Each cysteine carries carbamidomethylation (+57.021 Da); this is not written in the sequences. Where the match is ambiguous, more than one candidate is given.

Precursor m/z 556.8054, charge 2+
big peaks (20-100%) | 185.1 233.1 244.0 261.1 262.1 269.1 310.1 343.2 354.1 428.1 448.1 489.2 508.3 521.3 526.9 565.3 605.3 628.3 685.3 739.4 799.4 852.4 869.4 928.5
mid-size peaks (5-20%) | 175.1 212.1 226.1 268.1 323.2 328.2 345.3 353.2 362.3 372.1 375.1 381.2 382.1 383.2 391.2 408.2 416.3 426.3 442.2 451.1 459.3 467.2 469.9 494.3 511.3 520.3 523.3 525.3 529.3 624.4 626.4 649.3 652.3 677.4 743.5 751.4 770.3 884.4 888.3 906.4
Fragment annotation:
y(2): 262.1
y(3): 375.1
y(4): 489.2
y(6): 685.3
y(6)++: 343.2
y(7): 799.4
y(8): 928.5
y(9)++: 521.3
b(2): 185.1
b(4): 428.1
b(5): 525.3
b(6): 624.4
Rank 1: ALENPVNLDK
Conf.: 99%
Modified residues: none; Residues whose order the peaks leave open: D9-K10

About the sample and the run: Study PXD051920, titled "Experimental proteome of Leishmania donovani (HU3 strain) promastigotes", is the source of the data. This one is from Leishmania donovani. Experimental condition: strain: HU3; material: promastigote cells; time: mid-logarithmic growth phase; medium: RPMI with 10% fetal bovine serum and hemin. Digestion of the proteins employed trypsin. Acquisition was done on LTQ Orbitrap Velos. The fragment scans are low resolution (about ±0.5 m/z).